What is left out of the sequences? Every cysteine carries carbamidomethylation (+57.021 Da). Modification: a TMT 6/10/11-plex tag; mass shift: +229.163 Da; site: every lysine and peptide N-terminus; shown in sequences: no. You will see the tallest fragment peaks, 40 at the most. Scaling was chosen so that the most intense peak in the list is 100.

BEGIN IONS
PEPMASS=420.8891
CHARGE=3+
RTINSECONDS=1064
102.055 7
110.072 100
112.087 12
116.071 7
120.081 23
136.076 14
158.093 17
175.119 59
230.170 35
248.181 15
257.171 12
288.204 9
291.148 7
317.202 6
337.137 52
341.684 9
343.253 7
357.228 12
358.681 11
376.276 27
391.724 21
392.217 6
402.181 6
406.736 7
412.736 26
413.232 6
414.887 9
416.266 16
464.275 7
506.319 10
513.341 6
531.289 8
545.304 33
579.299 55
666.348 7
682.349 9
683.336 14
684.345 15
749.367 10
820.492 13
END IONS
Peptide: SFDHEQLR
P(correct): 99%
Modifications: only the fixed ones | Chemical formula: C52[13C]4H86N15[15N]O17 | Calculated mass: 1259.6461 Da | Share of listed intensity explained: 56% | Backbone bonds with an ion: 7 of 7 | Source protein: RCG49295, isoform CRA_h (Pcdhgb2, A6J391) | Taxon: Rattus norvegicus | Measured neutral mass: 1259.645 Da
Annotated peaks: 175.119 y1 +R, 288.204 y2 +L, 416.266 y3 +Q, 545.304 y4 +E, 341.684 y5²⁺ +H, 317.202 b1 +S, 464.275 b2 +F, 579.299 b3 +D, 358.681 b4²⁺ +H, 158.093 y1-NH3, 414.887 p-H2O³⁺, 102.055 imm(E), 110.072 imm(H), 112.087 imm(R-NH3), 120.081 imm(F), 230.170 tag ion

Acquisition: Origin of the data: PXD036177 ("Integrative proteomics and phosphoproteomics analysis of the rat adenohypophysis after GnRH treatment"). This one is from Rattus norvegicus. Sample conditions: material: adenohypophysis; multiplexed conditions: negative control and GnRH (gonadorelin) treated. Cleaved with trypsin. Spectra from Q Exactive HF, fragmentation method HCD.